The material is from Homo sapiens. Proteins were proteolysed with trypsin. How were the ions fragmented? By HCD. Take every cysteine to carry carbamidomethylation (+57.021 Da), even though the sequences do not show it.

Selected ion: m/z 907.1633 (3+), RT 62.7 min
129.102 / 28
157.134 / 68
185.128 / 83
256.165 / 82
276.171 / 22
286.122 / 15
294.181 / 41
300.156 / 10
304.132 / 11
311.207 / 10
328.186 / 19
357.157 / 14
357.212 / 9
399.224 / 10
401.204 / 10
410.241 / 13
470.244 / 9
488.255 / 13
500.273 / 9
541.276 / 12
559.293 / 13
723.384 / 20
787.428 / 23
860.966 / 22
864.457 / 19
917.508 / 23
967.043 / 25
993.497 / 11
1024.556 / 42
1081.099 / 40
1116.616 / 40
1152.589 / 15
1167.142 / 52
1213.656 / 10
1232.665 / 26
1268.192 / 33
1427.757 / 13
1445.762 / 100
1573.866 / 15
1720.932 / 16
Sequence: ALAMTALDVIFKPELLEGIREDFK (99%)
Formula: C125H203N29O36S
Monoisotopic mass: 2718.4666 Da
Precursor error: +0.5 ppm
Explained intensity: 90%
Bond coverage: 14 of 23
Protein match: Xaa-Arg dipeptidase (PM20D2, Q8IYS1)
Residues: 400-423
Fragment matches: y12 (1445.762); b2 (185.128); b3 (256.165); a2 (157.134); y20^2 (1167.142); y17^2 (1024.556); y2 (294.181); y18^2 (1081.099); y19^2 (1116.616); y1-H2O (129.102); y21^2 (1232.665); y16^2 (967.043); y13^2 (787.428); y15^2 (917.508); y14^2 (860.966); y2-H2O (276.171); y12^2 (723.384); y7 (864.457); int(LDV) (328.186); y14 (1720.932); int(AMT-H2O) (286.122); y13 (1573.866); b6 (559.293); y12-H2O (1427.757); b5 (488.255); b6-H2O (541.276); int(AMT) (304.132); y8 (993.497); b22^2 (1213.656); int(ALDV) (399.224); int(ALD) (300.156); int(TALD) (401.204); b5-H2O (470.244)